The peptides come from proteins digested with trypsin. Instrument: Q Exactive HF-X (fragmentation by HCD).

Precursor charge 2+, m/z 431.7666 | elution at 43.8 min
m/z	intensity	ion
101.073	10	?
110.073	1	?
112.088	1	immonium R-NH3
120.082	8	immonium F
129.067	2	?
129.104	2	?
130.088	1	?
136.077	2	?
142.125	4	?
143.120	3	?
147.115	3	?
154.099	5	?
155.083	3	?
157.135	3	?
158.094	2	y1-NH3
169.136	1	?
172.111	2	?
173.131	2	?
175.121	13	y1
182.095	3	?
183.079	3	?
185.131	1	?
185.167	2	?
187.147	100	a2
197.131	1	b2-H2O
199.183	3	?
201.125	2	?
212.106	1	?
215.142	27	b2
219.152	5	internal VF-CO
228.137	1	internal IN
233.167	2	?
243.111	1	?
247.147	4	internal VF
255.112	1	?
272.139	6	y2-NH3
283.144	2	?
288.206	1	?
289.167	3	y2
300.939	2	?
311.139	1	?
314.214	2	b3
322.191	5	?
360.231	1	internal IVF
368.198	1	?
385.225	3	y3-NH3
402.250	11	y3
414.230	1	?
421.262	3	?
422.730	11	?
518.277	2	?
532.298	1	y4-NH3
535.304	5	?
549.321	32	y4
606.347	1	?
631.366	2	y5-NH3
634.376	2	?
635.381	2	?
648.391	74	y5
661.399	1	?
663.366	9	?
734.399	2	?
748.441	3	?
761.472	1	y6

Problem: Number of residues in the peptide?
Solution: Residues: 7.

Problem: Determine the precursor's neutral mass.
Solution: Subtract 1.00728 from the m/z and multiply the result by 2: 861.519 Da.

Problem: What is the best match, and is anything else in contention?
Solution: TIVFINR
Est. probability: 99%

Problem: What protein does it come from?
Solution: 2-succinylbenzoate--CoA ligase (menE, A0AB35FVK8, Leuconostoc gelidum), residues 74 to 80; number of other genes with the same peptide: 1.

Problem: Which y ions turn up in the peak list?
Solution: y1, y2, y3, y4, y5 and y6.

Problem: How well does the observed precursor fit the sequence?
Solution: Since the calculated m/z is 431.7609, the error works out to +13.2 ppm.